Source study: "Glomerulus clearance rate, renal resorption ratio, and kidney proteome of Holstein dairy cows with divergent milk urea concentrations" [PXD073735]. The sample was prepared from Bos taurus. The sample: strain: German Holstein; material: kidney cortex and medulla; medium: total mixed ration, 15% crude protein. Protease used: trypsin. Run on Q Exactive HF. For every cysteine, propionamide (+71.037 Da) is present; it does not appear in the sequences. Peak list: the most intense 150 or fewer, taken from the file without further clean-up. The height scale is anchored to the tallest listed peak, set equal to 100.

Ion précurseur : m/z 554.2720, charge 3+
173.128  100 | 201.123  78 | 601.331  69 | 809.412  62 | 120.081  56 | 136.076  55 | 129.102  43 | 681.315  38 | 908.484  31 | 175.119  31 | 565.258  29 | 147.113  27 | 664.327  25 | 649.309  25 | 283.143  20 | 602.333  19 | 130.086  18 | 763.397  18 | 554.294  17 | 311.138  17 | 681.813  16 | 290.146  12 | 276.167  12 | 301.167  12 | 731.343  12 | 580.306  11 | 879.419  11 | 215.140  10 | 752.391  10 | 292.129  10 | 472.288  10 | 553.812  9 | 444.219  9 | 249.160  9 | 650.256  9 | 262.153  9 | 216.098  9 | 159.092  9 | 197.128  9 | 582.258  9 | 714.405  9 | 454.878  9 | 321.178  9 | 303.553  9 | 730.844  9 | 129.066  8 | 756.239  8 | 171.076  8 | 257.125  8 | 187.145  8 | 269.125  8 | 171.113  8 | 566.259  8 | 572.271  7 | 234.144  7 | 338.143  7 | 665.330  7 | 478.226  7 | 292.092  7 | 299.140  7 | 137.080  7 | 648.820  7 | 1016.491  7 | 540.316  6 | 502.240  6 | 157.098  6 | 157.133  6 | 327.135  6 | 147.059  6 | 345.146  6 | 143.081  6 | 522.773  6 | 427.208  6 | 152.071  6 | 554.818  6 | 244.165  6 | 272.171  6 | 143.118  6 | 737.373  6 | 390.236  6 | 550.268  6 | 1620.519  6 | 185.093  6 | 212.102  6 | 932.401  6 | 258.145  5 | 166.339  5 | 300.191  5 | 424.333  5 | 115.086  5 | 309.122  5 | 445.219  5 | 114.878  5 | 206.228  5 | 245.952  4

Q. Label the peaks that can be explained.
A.
| m/z | ion |
|---|---|
| 175.12 | y1 +R |
| 272.17 | y2 +P |
| 472.29 | y4 +SL |
| 879.42 | y7 +YQ(deam)D |
| 582.26 | y9^2 +M(ox)H |
| 681.32 | y11^2 +PT |
| 730.84 | y12^2 +V |
| 201.12 | b2 +SI |
| 300.19 | b3 +V |
| 649.31 | y11-64^2 |
| 173.13 | a2 |
| 136.08 | Y immonium |
| 137.08 | Y immonium isotope |
| 681.81 | y11^2 isotope |
| 731.34 | y12^2 isotope |

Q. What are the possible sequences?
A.
#1 SIVPTM(ox)HYQ(deam)DSLPR | good, 90%

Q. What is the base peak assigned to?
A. At m/z 173.128 the ion is a2, which denotes the first 2 residues (SI), charge 1+, minus CO.

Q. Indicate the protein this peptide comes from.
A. Carnitine O-palmitoyltransferase 2, mitochondrial (CPT2, Q2KJB7), residues 38 to 51.

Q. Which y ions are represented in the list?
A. y1, y2, y4, y7, y9, y11 and y12.